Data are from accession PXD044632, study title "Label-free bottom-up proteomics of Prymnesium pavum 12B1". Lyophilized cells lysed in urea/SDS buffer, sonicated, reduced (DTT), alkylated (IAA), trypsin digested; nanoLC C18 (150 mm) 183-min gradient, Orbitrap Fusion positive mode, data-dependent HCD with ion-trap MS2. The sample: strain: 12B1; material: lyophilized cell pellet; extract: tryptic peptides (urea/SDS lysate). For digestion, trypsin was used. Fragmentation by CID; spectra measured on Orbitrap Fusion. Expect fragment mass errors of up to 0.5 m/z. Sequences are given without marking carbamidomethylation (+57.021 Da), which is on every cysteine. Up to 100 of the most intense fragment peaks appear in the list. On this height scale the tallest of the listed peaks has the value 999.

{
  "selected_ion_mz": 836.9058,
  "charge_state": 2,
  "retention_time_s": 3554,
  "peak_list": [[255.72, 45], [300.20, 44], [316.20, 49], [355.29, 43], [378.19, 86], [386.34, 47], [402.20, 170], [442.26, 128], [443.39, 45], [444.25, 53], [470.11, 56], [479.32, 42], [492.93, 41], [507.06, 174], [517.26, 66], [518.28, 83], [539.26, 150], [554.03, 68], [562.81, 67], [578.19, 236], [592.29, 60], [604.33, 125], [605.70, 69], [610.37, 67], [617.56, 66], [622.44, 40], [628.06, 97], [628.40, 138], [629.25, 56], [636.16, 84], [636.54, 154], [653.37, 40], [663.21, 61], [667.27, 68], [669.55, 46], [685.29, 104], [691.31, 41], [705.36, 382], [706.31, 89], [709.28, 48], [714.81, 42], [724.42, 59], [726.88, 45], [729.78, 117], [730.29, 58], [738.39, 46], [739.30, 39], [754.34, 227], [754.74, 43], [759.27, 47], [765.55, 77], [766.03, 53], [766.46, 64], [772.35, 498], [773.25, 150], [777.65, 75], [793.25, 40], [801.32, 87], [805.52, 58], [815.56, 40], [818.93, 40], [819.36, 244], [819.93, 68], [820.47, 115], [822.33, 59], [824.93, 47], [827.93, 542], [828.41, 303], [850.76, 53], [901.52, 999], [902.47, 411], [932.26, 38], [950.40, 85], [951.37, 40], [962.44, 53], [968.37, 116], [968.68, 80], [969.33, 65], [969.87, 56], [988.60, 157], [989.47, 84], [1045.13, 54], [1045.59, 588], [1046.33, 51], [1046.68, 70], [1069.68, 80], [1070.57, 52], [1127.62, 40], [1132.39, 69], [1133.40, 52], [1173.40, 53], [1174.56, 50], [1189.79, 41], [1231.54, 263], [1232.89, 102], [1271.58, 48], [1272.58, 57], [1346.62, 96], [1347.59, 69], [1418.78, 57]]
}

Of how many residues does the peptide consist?
It has 18 residues.

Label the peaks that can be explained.
402.20 y4 | 517.26 y5 | 604.33 y6 | 705.36 y7 | 901.52 y9 | 988.60 y10 | 1045.59 y11 | 1231.54 y13 | 1346.62 y14 | 801.32 y17^2+ | 442.26 b5 | 628.40 b7 | 685.29 b8 | 772.35 b9 | 968.37 b11 | 1069.68 b12 | 1271.58 b14 | 610.37 b7-H2O | 667.27 b8-H2O | 754.34 b9-H2O | 950.40 b11-H2O | 827.93 precursor-H2O^2+ | 443.39 b5 iso1 | 629.25 b7 iso1 | 706.31 y7 iso1 | 773.25 b9 iso1 | 902.47 y9 iso1 | 951.37 b11-H2O iso1 | 989.47 y10 iso1 | 1070.57 b12 iso1 | 1347.59 y14 iso1

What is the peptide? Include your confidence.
{"AALADGEGSPVTSDGGIR": "99%"}

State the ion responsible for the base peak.
At m/z 901.52: y9, corresponding to the last 9 residues (PVTSDGGIR), charge 1+.

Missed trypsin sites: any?
Zero missed sites.

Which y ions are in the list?
y4, y5, y6, y7, y9, y10, y11, y13, y14 and y17.

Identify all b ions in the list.
b5, b7, b8, b9, b11, b12 and b14.